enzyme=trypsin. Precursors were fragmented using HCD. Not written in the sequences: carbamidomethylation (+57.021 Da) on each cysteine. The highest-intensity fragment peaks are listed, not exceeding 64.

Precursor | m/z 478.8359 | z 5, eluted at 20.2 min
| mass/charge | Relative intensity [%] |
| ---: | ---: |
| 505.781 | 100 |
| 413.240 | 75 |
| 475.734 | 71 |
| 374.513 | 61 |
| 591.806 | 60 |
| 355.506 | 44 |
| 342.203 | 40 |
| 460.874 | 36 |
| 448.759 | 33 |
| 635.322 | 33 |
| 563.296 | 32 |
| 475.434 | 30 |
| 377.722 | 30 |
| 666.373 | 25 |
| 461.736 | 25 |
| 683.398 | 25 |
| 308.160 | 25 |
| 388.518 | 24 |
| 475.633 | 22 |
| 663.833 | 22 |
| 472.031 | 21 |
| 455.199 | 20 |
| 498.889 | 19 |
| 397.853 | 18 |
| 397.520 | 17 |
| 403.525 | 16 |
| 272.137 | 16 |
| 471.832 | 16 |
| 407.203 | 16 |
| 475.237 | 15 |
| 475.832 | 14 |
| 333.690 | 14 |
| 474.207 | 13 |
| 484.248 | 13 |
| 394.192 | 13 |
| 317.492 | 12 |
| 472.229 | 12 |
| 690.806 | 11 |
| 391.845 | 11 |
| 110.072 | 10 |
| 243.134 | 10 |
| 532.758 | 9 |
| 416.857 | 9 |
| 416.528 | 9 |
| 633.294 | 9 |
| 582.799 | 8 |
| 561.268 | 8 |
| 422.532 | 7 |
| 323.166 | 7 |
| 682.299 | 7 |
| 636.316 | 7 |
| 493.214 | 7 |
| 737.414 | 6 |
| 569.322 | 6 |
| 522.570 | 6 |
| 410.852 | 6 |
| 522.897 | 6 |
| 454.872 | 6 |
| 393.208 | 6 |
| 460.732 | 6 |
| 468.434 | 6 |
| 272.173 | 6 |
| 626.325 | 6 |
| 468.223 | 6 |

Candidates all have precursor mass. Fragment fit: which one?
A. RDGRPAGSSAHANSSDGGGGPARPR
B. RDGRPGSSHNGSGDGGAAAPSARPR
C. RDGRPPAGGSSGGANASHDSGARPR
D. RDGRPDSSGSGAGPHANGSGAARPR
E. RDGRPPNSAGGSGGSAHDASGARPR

Choose B, RDGRPGSSHNGSGDGGAAAPSARPR.

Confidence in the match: 0.99
Labelled peaks: 110.072 H immonium, 243.134 b4++, 272.137 b2+, 272.173 y2+, 317.492 b9+++, 333.690 y6-NH3++, 342.203 y6++, 355.506 b10+++, 374.513 b11+++, 377.722 y7++, 403.525 b12+++, 407.203 b8++, 413.240 y8++, 422.532 b13+++, 448.759 y9++, 460.874 b14+++, 475.237 parent-H2O^5, 475.434 parent-NH3^5, 475.633 parent-NH3^5 13C, 475.734 b9++, 475.832 parent-NH3^5 13C2, 498.889 b16+++, 505.781 y11++, 522.570 b17+++, 532.758 b10++, 561.268 b11++, 563.296 y12++, 569.322 y5-NH3+, 582.799 y13-H2O++, 591.806 y13++, 633.294 b13++, 635.322 y14++, 663.833 y15++, 666.373 y6-NH3+, 682.299 b14-NH3++, 683.398 y6+, 690.806 b14++, 737.414 y7-NH3+